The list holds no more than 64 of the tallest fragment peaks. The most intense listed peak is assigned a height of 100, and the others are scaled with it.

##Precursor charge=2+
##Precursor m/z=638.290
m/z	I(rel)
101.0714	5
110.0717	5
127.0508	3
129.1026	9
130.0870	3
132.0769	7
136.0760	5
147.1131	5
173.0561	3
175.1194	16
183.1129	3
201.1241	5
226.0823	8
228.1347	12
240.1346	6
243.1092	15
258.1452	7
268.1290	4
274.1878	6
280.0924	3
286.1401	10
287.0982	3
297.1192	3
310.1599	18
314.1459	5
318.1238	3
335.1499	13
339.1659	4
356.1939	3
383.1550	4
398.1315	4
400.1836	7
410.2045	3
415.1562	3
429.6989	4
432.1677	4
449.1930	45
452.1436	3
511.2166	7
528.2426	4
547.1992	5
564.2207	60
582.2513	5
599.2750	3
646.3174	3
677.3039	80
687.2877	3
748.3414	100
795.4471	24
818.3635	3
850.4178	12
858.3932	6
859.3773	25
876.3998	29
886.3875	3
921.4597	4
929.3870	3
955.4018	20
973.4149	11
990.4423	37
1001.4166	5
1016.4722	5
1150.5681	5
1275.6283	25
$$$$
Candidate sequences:
1) GDINQALDNC[Carbamidomethyl]R (99%)
Modified residues: carbamidomethylation on C10; Matched intensity: 71%; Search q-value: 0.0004; Species: Trypanosoma brucei
Peak assignments: 101.0714: imm(Q) | 173.0561: b2 | 175.1194: y1 | 228.1347: int. IN | 243.1092: int. NQ | 258.1452: a3 | 268.1290: b3-18 | 286.1401: b3 | 314.1459: int. NQA | 318.1238: y2-17 | 335.1499: y2 | 356.1939: int. INQ | 383.1550: b4-17 | 400.1836: b4 | 429.6989: y7-18^2 | 432.1677: y3-17 | 449.1930: y3 | 511.2166: b5-17 | 528.2426: b5 | 547.1992: y4-17 | 564.2207: y4 | 582.2513: b6-17 | 599.2750: b6 | 677.3039: y5 | 748.3414: y6 | 858.3932: y7-18 | 859.3773: y7-17 | 876.3998: y7 | 973.4149: y8-17 | 990.4423: y8

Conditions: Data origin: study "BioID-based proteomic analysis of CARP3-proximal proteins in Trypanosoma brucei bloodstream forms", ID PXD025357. Organism of origin: Trypanosoma brucei. The sample: material: cells; time: bloodstream form. Cleaved with trypsin. What were the spectra measured on? Q Exactive. Charge deconvolution was applied to those fragments whose charge was readable.